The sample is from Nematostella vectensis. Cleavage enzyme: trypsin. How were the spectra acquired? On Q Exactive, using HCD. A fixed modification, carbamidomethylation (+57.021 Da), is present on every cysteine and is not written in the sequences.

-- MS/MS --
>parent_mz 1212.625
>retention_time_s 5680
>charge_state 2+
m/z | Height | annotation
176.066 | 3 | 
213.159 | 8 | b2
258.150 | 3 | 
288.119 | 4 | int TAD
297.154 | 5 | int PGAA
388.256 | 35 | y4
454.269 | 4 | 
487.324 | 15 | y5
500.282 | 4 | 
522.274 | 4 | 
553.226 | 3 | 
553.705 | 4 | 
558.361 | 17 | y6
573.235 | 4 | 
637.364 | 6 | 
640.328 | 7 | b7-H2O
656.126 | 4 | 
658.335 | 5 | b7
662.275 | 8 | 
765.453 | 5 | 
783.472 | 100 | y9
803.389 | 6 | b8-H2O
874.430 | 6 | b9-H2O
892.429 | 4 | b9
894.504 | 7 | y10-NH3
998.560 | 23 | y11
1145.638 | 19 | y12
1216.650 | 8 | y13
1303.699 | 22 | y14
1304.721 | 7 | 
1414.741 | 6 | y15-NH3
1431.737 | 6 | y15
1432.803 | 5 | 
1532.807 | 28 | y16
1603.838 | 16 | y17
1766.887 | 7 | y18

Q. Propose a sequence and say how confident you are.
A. LVTADGTYATQSAFSQPGAAVGLAK
Confidence in the match: firm, 99%
Runners-up: n/a